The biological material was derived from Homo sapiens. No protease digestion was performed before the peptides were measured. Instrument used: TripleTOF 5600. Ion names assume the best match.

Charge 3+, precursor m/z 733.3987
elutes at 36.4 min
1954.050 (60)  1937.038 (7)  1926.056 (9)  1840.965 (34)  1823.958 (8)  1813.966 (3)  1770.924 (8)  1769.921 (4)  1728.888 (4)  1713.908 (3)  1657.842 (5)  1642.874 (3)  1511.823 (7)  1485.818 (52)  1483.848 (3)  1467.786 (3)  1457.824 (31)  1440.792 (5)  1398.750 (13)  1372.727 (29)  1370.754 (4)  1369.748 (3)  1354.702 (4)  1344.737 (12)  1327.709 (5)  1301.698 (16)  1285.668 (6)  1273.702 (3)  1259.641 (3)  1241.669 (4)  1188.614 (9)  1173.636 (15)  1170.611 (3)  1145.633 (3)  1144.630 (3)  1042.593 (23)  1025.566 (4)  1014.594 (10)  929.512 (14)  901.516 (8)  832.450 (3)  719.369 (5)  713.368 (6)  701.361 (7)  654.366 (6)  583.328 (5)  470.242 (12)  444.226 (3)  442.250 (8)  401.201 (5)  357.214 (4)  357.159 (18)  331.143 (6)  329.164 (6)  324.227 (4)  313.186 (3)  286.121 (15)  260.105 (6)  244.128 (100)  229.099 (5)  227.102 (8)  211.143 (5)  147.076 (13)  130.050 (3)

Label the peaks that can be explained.
ion	m/z
y1 +Q	147.076
y2 +P	244.128
y3 +L	357.214
y7	713.368
b6	719.369
b8 +PL	929.512
b9 +L	1042.593
b10 +M	1173.636
b11 +Q	1301.698
b12 +A	1372.727
b13 +L	1485.818
b15 +PM	1713.908
b16 +G	1770.924
y1-NH3	130.050
y2-NH3	227.102
b6-H2O	701.361
b12-H2O	1354.702
b13-H2O	1467.786
b17-H2O	1823.958
b18-H2O	1937.038
a8	901.516
a9	1014.594
a10	1145.633
a11	1273.702
a12	1344.737
a13	1457.824
PL internal	211.143
PM internal	229.099
MQ internal	260.105
PMG internal	286.121
QAL internal	313.186
PLL internal	324.227
MQA internal	331.143
PMGA internal	357.159
LMQA internal	444.226
PMGAL internal	470.242
PLLMQ internal	583.328
PLLMQA internal	654.366

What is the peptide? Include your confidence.
KMRMATPLLMQALPMGALPQ, 0.99

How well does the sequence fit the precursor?
The m/z calculates to 733.3942, so the error is +6.1 ppm.

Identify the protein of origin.
HLA class II histocompatibility antigen gamma chain (CD74, P04233), residues 106 to 125.

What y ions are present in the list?
y1, y2, y3 and y7.